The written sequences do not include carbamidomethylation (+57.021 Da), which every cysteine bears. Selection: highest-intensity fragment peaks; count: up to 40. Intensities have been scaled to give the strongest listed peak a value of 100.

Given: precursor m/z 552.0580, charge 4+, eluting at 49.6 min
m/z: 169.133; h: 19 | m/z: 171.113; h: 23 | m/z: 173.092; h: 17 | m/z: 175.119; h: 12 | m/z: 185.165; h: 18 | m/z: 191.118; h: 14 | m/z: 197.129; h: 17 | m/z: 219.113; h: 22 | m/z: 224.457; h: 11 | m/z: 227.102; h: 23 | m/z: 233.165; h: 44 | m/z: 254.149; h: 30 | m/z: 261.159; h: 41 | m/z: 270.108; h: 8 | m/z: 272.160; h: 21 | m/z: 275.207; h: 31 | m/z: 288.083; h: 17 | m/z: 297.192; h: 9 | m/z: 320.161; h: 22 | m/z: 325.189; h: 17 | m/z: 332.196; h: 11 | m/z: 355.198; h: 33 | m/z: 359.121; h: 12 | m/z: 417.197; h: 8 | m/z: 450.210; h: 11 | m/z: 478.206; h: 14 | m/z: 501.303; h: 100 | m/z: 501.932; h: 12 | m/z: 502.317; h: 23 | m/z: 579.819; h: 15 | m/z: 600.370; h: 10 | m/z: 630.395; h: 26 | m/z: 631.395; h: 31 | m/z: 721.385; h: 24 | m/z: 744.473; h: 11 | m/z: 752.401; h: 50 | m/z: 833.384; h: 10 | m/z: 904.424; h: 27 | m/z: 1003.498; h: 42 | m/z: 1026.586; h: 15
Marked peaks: y2 275.207 | y4 501.303 | y5 600.370 | y10 1026.586 | y15^2+ 752.401 | y15^3+ 501.932 | b2 171.113 | b3 272.160 | b3-H2O 254.149 | b4-H2O 325.189 | internal PGD 270.108 | internal TAF 320.161 | internal AFL 332.196 | internal PEK 355.198 | internal PGDAH 478.206
Possible sequences:
* GITAFLVPGDAHGLNAAVPEKK (strong, 90%)
Mods: none
Chemical formula: C100H161N27O29
Error: +3.4 ppm
Matched intensity: 44%
Order taken from the database: G1-I2, A4-V7, P8-H12, G13-A17, P19-E20

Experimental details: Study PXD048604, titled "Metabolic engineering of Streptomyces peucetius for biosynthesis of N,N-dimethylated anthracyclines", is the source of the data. Species sampled: Streptomyces peucetius subsp. caesius. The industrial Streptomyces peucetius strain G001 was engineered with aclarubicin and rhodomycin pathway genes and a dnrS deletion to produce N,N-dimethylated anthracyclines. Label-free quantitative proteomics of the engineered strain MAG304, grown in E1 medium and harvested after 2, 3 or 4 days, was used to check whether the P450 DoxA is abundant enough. Proteolysis was carried out with trypsin. Instrument = Q Exactive HF; fragmentation = HCD.